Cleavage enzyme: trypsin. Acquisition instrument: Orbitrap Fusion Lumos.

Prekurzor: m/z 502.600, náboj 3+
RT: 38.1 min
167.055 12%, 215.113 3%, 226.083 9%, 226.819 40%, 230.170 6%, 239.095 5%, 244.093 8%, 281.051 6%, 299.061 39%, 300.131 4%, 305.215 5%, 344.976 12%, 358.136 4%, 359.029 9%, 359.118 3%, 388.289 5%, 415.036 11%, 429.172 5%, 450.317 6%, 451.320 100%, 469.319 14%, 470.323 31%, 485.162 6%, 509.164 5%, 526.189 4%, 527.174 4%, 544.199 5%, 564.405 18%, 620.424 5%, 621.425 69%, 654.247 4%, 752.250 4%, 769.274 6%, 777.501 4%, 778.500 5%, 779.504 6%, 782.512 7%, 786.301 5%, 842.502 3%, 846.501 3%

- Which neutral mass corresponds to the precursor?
  1504.778 Da, found by subtracting 1.00728 from the m/z and multiplying the difference by 3.

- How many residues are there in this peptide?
  The peptide has 11 residues.

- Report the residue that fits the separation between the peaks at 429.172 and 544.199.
  For a gap of 115.027, the match is aspartate (D), with residue mass 115.027.

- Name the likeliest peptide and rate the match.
  1. GQNEDQNVGIK[TMTpro]	confident

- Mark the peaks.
  451.320 y1, 564.405 y2, 621.425 y3, 300.131 b3, 429.172 b4, 544.199 b5, 786.301 b7, 526.189 b5-H2O, 527.174 b5-NH3, 654.247 b6-H2O, 769.274 b7-NH3, 226.083 internal NE-H2O, 244.093 internal NE, 358.136 internal DQN, 359.118 internal NED, 305.215 whole tag

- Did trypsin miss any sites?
  None.

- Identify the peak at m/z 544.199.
  m/z 544.199 = b5; the first 5 residues (GQNED), charge 1+.

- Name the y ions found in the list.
  y1, y2 and y3.